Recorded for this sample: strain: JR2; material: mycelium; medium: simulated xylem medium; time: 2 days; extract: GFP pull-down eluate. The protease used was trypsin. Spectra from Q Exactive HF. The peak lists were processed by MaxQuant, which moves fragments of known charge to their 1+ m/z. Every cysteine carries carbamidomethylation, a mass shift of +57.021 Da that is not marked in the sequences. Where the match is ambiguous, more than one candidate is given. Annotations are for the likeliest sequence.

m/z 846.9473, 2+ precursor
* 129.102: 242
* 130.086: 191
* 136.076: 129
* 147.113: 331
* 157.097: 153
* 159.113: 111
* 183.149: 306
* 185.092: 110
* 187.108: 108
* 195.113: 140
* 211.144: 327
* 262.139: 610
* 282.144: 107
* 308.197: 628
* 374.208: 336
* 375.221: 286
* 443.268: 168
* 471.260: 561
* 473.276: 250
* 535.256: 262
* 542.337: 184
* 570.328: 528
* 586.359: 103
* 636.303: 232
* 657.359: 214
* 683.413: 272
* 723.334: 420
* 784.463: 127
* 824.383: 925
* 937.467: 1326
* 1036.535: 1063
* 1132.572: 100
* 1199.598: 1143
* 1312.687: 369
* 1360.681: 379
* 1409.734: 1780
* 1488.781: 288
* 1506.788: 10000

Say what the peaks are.
m/z 147.113: y1 +K
m/z 262.139: y2 +D
m/z 375.221: y3 +L
m/z 535.256: y4 +C
m/z 636.303: y5 +T
m/z 723.334: y6 +S
m/z 824.383: y7 +T
m/z 937.467: y8 +L
m/z 1036.535: y9 +V
m/z 1199.598: y10 +Y
m/z 1312.687: y11 +L
m/z 1409.734: y12 +P
m/z 1506.788: y13 +P
m/z 187.108: b2 +VS
m/z 657.359: b6
m/z 129.102: y1-H2O
m/z 130.086: y1-NH3
m/z 1488.781: y13-H2O
m/z 159.113: a2
m/z 157.097: SP-CO internal
m/z 183.149: PL-CO internal
m/z 185.092: SP internal
m/z 195.113: PP internal
m/z 211.144: PL internal
m/z 282.144: SPP internal
m/z 308.197: PPL internal
m/z 374.208: PLY internal
m/z 471.260: PPLY internal
m/z 473.276: PLYV internal
m/z 570.328: PPLYV internal
m/z 586.359: PLYVL internal
m/z 683.413: PPLYVL internal
m/z 136.076: Y immonium

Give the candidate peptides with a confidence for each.
VSPPLYVLTSTCLDK
How sure: confident

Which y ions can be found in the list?
y1, y2, y3, y4, y5, y6, y7, y8, y9, y10, y11, y12 and y13.

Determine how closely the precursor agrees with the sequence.
The computed m/z is 846.9475; the error is therefore -0.2 ppm.

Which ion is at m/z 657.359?
Ion: b6. m/z: 657.359. Corresponds to the first 6 residues (VSPPLY), charge 1+.

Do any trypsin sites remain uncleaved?
The peptide contains none.